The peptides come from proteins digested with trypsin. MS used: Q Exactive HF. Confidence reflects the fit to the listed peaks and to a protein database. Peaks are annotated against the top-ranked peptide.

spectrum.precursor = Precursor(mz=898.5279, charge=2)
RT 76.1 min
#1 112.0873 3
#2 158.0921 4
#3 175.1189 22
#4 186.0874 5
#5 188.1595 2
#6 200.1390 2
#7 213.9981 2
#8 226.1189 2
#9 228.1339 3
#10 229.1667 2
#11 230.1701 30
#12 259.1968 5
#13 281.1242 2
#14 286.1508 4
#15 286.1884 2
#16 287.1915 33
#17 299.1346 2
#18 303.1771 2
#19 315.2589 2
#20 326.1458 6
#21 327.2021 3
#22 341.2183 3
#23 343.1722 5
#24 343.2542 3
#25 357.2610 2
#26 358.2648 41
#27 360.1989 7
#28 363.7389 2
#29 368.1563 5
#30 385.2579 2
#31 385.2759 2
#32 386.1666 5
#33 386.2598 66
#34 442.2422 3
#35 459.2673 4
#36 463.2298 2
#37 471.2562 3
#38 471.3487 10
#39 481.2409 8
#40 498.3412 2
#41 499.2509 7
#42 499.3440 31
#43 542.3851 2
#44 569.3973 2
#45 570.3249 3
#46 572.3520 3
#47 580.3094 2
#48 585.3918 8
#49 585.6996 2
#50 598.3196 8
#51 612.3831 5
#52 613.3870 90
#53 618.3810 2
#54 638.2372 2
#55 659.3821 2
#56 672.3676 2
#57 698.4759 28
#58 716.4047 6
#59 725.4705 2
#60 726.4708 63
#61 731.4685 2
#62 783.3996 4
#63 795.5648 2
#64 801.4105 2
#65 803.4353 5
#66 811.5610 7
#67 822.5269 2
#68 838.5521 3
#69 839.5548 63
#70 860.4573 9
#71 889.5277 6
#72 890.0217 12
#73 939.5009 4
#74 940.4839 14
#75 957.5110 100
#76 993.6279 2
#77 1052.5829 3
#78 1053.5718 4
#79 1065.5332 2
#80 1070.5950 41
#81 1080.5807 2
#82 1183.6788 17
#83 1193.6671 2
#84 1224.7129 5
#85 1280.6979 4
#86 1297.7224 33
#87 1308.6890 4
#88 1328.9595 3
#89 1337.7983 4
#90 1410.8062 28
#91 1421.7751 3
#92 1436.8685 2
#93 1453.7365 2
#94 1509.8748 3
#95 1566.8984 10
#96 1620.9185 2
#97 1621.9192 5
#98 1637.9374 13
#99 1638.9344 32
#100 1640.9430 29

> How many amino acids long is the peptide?
Residues: 16.

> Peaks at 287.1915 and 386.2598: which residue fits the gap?
Subtraction gives 99.0683, which matches the residue mass of valine (V) (99.0684).

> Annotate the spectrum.
175.1189 [y1], 303.1771 [y2], 360.1989 [y3], 459.2673 [y4], 572.3520 [y5], 659.3821 [y6], 716.4047 [y7], 803.4353 [y8], 860.4573 [y9], 957.5110 [y10], 1070.5950 [y11], 1183.6788 [y12], 1297.7224 [y13], 1410.8062 [y14], 1509.8748 [y15], 287.1915 [b1], 386.2598 [b2], 499.3440 [b3], 613.3870 [b4], 726.4708 [b5], 839.5548 [b6], 993.6279 [b8], 1224.7129 [b11], 1337.7983 [b12], 1436.8685 [b13], 158.0921 [y1-NH3], 286.1508 [y2-NH3], 343.1722 [y3-NH3], 442.2422 [y4-NH3], 939.5009 [y10-H2O], 940.4839 [y10-NH3], 1052.5829 [y11-H2O], 1053.5718 [y11-NH3], 1280.6979 [y13-NH3], 822.5269 [b6-NH3], 259.1968 [a1], 358.2648 [a2], 471.3487 [a3], 585.3918 [a4], 698.4759 [a5], 811.5610 [a6], 889.5277 [precursor-H2O^2], 890.0217 [precursor-NH3^2], 186.0874 [int(GQ)], 200.1390 [int(IN-CO)], 228.1339 [int(IN)], 299.1346 [int(PGSG)], 327.2021 [int(VIN)], 341.2183 [int(INI)], 386.1666 [int(PGSGS)], 499.2509 [int(PGSGSL)], 112.0873 [immonium R-NH3], 230.1701 [tag ion]

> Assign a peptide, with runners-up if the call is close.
{"[TMT6plex]-GVINILPGSGSLVGQR": "confident"}
Further peaks fit a co-eluting peptide: [TMT6plex]-IFQIYEGTAQIQR (2+), giving 618.3810 [b3], 731.4685 [b4], 1065.5332 [y9], 1453.7365 [y12]